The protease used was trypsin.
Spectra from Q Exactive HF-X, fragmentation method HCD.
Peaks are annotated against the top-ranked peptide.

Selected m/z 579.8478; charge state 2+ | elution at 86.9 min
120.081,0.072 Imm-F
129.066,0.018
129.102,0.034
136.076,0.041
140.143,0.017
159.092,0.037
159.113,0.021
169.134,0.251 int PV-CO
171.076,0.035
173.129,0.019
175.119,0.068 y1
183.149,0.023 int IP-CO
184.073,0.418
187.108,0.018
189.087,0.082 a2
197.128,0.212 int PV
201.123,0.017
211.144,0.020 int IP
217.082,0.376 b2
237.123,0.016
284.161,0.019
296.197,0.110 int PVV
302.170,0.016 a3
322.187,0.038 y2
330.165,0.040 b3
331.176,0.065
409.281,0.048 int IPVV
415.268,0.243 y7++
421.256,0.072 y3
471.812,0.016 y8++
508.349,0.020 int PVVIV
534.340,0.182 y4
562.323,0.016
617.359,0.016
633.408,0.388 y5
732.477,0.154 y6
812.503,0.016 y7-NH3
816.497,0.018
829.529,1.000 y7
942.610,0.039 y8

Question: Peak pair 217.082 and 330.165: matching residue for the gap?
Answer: Gap 113.083: leucine or isoleucine (L/I), residue mass 113.084.

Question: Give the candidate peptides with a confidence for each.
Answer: TDIPVVIVFR
Confidence: almost certain
Runners-up: none found

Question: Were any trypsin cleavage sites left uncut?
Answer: Zero missed sites.

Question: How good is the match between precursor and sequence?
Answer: The expected m/z is 579.8477, making the error +0.2 ppm.

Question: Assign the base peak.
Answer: m/z 829.529 is due to y7, that is, the last 7 residues (PVVIVFR), charge 1+.

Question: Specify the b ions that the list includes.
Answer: b2 and b3.